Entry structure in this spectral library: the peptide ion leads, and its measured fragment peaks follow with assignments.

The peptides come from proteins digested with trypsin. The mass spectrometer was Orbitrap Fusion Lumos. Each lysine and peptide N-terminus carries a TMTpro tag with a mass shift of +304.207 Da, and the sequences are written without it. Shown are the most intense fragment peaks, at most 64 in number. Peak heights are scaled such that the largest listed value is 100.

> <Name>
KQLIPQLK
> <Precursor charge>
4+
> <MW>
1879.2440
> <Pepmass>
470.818
      m/e    height     label
=============================
  115.086         6
  198.123         4 int PQ-CO
  226.118        16    int PQ
  226.817        13
  226.832         2
  230.170         3
  252.185         1
  282.707         1      y2++
  289.197         3
  305.213         6 whole tag
  323.224         4
  337.730         5
  369.262        28      b1++
  377.774        10
  386.748         8  y4-NH3++
  388.288         3
  395.261        12      y4++
  419.293        13
  432.789         9
  433.291        93      b2++
  451.319        40        y1
  475.835        38
  489.333        13
  489.833       100      b3++
  524.383         2
  532.378        13
  545.871         2
  546.375        42      b4++
  548.299         3
  564.403        37        y2
  582.399         2
  603.415         1
  634.396         2
  658.930         4      b6++
  661.385         1
  674.450         1    y3-H2O
  675.436         7    y3-NH3
  692.460         8        y3
  704.441         2
  708.448         2
  710.459         5
  754.479         4
  789.514        20        y4
  793.541         2
  795.543         5
  817.528         1
  819.521         1
  821.536         3
  823.540         5
  865.578         1        b2
  902.617         1
  906.625         2
  908.628         2
  909.625         2
  930.608         1
  932.605         2
  934.622         2
  936.623         5
Confidence: high

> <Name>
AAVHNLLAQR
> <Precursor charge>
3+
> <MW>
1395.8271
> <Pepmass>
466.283
      m/e    height     label
=============================
  110.071        73 immonium H
  175.119        13        y1
  200.103         3    int AQ
  225.653         3
  226.815         7
  226.831         5
  228.134         3    int NL
  241.082         5
  252.109         8    int HN
  259.092         4
  269.124         2
  286.151         8    y2-NH3
  305.215         4 whole tag
  328.214         4
  340.162         4
  342.211        28      b4++
  357.188         6    y3-NH3
  374.214        19        y3
  376.252        24        b1
  399.233        44      b5++
  417.733         6  y7-NH3++
  426.245        12      y7++
  433.273        20
  447.289        81        b2
  450.301         6
  455.775         8      b6++
  460.608         6 precursor-NH3+++
  487.298        33        y4
  518.362        15        a3
  533.334         4
  544.305         2
  545.355         3
  546.357       100        b3
  560.329         5
  561.332        32
  583.356         1    y5-NH3
  600.382        33        y5
  610.365         3
  621.363         3
  646.418         2
  674.418         6
  680.373         3
  683.416         3        b4
  697.398        13    y6-NH3
  714.425        70        y6
  725.394         8
  803.459         2
  834.455         5    y7-NH3
  851.484        20        y7
  862.452         4
  933.524         1    y8-NH3
  950.552         5        y8
 1021.591         6        y9
 1092.624         1
Confidence: high

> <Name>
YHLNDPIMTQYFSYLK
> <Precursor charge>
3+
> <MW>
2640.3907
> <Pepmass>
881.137
      m/e    height     label
=============================
  119.287         9
  142.297         9
  142.469         7
  142.676         8
  226.814       100
  226.830        90
  266.779         7
  318.984         8
  359.714         9      b3++
  451.321        42        y1
  468.278        11        b1
  474.249        73      b5++
  477.128        11
  522.775        53      b6++
  564.403        32        y2
  565.320        13
  577.337        11        a2
  579.316        39      b7++
  605.335        21        b2
  686.354        20  b9-H2O++
  727.461        17        y3
  745.548        11
  750.363         9
  759.889        10
  814.499        29        y4
  947.490        28        b5
  961.565        21        y5
 1047.689         8
 1157.621        10        b7
 1485.764         9
 1993.576         9
 2090.242         9
 2176.761         9
Confidence: high